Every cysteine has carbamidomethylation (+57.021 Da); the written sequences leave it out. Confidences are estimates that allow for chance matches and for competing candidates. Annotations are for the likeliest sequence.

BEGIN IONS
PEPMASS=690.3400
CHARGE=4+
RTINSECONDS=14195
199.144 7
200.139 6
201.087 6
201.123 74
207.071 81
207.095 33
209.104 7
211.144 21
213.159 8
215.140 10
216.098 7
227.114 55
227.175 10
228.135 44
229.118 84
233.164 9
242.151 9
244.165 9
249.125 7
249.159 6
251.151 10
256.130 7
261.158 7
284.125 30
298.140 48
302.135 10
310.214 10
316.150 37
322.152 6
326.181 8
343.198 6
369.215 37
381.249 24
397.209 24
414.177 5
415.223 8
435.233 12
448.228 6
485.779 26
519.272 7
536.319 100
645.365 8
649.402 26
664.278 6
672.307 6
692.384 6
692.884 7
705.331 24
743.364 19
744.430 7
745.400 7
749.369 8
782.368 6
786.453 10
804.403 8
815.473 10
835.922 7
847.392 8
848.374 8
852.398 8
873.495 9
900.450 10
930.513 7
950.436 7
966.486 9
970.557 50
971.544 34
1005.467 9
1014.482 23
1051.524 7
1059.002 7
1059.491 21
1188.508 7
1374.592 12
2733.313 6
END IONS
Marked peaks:
internal-VV	199.144
internal-VQ-CO	200.139
a2	201.123
y2-H2O	209.104
internal-LP	211.144
internal-IV	213.159
y2	227.114
internal-VQ	228.135
b2	229.118
internal-HL	251.151
internal-DSV-H2O	284.125
b3-H2O	298.140
internal-DSV	302.135
internal-PIV	310.214
b3	316.150
internal-PSH	322.152
y3	326.181
internal-PIVA	381.249
b4-H2O	397.209
internal-EHF	414.177
b4	415.223
internal-PSHL	435.233
y9++	485.779
y5	536.319
y6	649.402
y7	786.453
y14++	835.922
y8	873.495
y15++	900.450
y9	970.557
y17++	1059.002
Suggested sequence: LDSVVQWMEHFETWPSHLPIVAH - 0.99
Precursor mass error: -2.3 ppm
Backbone bonds with an ion: 13 of 22
Protein match: Multifunctional protein CAD (CAD, P27708)
Protein positions: 1568-1590
Species: Homo sapiens
Observed mass: 2757.331 Da

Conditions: organism=Homo sapiens. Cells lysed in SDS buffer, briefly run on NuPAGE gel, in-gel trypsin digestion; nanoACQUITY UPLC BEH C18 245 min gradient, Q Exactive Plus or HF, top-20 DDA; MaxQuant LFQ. Conditions of this sample: strain: OVISE; material: cultured cells; genotype: ARID1A mutant with tet-inducible wild-type ARID1A; treatment: vehicle (DMSO); time: 96 h; medium: RPMI 1640 with 10% fetal calf serum. Fragmented using HCD.